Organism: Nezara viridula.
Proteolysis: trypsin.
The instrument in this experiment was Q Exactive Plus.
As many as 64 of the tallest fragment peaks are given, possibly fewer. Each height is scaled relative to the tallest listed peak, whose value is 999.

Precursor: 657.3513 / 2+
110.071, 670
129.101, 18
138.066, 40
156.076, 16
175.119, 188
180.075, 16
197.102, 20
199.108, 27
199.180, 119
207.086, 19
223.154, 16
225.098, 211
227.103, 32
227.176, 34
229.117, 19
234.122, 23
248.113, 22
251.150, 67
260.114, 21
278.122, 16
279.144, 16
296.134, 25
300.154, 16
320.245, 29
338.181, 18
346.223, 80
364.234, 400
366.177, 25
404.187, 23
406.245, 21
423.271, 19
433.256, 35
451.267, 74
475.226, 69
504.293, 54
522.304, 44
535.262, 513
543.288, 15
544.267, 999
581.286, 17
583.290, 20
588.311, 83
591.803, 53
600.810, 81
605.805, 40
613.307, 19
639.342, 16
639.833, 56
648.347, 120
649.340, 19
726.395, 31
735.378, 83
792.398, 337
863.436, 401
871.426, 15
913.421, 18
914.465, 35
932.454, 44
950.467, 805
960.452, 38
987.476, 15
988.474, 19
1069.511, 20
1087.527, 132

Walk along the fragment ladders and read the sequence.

A precursor at m/z 657.3513 with charge 2+ means a neutral mass of 1312.688 Da.

The y series is read from the C-terminus and starts from water plus a proton (19.018):
y1 175.119: +156.101 = R
y3 404.187: +229.068 = a gap, perhaps D + N
y4 475.226: +71.039 = A
y5 588.311: +113.085 = L/I
y6 735.378: +147.067 = F
y7 792.398: +57.020 = G
y8 863.436: +71.038 = A
y9 950.467: +87.031 = S
y10 1087.527: +137.060 = H
The last y ion falls 226.17 short of MH+, which corresponds to possibly L/I + L/I

b series, N-terminal end first, starting from the mass of a proton (1.007):
b2 227.176: +226.169 = possibly L/I + L/I
b3 364.234: +137.058 = H
b4 451.267: +87.033 = S
b5 522.304: +71.037 = A
b7 726.395: +204.091 = a gap, perhaps F + G

That gives {226.169}HSAGFLA{229.068}R; these steps do not settle the rest. Each L may be isoleucine.

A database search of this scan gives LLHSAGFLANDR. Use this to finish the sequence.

The gap of 226.169 is LL, calculated 226.168.
The gap of 229.068 is ND, calculated 229.070.
Whole peptide: calculated 1312.689 Da, measured 1312.688.

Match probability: 0.99
What each peak is:
110.071,immonium H
175.119,y(1)
197.102,int(HS-CO)
199.180,a(2)
207.086,int(HS-H2O)
223.154,int(LH-CO)
225.098,int(HS)
227.176,b(2)
251.150,int(LH)
296.134,int(HSA)
338.181,int(LHS)
346.223,b(3)-H2O
364.234,b(3)
404.187,y(3)
423.271,a(4)
433.256,b(4)-H2O
451.267,b(4)
475.226,y(4)
504.293,b(5)-H2O
522.304,b(5)
535.262,y(10)-H2O++
544.267,y(10)++
588.311,y(5)
591.803,y(11)-H2O++
600.810,y(11)++
648.347,precursor-H2O++
726.395,b(7)
735.378,y(6)
792.398,y(7)
863.436,y(8)
932.454,y(9)-H2O
950.467,y(9)
1069.511,y(10)-H2O
1087.527,y(10)